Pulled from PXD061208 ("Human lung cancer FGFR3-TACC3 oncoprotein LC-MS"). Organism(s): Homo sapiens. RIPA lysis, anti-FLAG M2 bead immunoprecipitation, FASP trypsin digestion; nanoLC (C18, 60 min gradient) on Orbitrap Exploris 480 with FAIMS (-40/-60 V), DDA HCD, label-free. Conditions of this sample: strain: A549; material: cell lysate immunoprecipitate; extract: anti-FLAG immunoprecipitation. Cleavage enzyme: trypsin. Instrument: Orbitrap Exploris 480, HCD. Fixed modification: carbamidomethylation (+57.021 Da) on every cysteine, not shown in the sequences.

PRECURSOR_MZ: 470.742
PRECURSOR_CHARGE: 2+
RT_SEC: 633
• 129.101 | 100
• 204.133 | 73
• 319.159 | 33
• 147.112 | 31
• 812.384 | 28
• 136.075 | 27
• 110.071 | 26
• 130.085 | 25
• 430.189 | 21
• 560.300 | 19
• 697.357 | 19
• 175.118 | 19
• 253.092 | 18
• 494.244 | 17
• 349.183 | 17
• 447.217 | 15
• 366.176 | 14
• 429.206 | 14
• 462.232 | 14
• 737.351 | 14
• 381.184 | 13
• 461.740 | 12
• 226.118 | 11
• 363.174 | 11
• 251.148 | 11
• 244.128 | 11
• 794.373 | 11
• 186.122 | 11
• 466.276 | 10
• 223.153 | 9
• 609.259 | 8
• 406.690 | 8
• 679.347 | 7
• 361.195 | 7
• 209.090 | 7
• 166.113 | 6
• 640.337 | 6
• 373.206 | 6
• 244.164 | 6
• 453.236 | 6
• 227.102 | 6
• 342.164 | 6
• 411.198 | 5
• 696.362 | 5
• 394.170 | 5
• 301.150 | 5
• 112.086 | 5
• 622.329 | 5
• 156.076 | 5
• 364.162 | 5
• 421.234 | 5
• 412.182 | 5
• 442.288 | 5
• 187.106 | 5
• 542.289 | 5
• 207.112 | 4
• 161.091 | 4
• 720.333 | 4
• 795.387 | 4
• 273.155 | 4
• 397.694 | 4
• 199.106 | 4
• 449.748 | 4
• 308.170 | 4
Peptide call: KDHNIEGK, 0.95
Molecular formula: C39H65N13O14 | Monoisotopic mass: 939.4774 Da | Cleavages seen: 5 of 7 | Organism: Homo sapiens
Annotated peaks:
147.11,y1
204.13,y2
560.30,y5
697.36,y6
349.18,y6^2
812.38,y7
244.13,b2
381.18,b3
737.35,b6
794.37,b7
397.69,b7^2
129.10,y1-H2O
130.09,y1-NH3
186.12,y2-H2O
187.11,y2-NH3
542.29,y5-H2O
679.35,y6-H2O
226.12,b2-H2O
227.10,b2-NH3
363.17,b3-H2O
364.16,b3-NH3
720.33,b6-NH3
461.74,p-H2O^2
462.23,p-NH3^2
253.09,internal DH
110.07,Imm-H